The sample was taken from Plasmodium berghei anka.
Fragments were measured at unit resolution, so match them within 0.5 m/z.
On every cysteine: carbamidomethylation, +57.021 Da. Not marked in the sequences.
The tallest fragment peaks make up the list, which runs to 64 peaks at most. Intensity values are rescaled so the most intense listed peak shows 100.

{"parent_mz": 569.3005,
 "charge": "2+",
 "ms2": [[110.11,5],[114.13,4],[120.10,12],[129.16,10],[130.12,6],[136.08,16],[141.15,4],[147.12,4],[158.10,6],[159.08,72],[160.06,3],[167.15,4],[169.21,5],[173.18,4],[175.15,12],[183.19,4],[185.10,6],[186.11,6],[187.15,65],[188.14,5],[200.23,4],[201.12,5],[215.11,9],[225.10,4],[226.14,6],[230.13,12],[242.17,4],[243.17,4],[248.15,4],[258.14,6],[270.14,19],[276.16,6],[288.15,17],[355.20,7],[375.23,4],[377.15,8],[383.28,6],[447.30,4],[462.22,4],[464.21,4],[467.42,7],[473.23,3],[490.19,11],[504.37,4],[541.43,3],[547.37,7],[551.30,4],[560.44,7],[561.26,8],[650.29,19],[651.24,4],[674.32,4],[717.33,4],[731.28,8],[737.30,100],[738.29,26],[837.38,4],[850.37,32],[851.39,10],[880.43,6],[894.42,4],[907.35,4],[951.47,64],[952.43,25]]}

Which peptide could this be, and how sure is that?
SVTISCITTR
ID confidence: 0.99

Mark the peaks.
158.10 → y1-NH3
159.08 → a2
169.21 → b2-H2O
175.15 → y1
187.15 → b2
258.14 → y2-H2O
270.14 → b3-H2O
276.16 → y2
288.15 → b3
377.15 → y3
383.28 → b4-H2O
473.23 → y4-NH3
490.19 → y4
650.29 → y5
651.24 → y5 iso1
737.30 → y6
738.29 → y6 iso1
850.37 → y7
851.39 → y7 iso1
951.47 → y8
952.43 → y8 iso1

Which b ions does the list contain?
b2 and b3.